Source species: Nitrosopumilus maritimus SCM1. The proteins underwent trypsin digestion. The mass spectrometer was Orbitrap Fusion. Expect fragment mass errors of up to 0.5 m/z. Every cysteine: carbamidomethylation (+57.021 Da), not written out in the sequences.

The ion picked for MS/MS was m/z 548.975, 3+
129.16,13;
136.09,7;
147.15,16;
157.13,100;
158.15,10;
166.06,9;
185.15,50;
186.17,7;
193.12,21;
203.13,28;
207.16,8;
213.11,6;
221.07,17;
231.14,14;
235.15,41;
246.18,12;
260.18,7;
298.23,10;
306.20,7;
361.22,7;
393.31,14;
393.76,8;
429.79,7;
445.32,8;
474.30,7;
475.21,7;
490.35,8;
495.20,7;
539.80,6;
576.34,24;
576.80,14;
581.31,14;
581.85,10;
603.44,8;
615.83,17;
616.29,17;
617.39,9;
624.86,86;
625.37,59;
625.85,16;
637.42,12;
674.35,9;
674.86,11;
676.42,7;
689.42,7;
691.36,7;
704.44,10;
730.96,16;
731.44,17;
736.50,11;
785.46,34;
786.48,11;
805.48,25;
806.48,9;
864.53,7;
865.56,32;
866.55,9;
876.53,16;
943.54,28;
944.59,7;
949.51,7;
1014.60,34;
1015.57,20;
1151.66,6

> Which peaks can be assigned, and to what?
129.16 y1-18; 147.15 y1; 157.13 a2; 166.06 y3^2; 185.15 b2; 260.18 y2; 298.23 b3; 393.31 y8^2; 445.32 y4; 576.34 y12^2; 603.44 a6; 615.83 y13-18^2; 617.39 y6; 624.86 y13^2; 674.35 y14^2; 730.96 y15^2; 785.46 y8; 786.48 y8+i; 943.54 y10; 944.59 y10+i; 1014.60 y11; 1015.57 y11+i; 1151.66 y12

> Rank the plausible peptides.
1. AILVPHAGTPAGDNALK, 99%

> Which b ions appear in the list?
b2 and b3.

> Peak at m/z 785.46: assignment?
The peak at m/z 785.46 belongs to y8, i.e. the last 8 residues (PAGDNALK), charge 1+.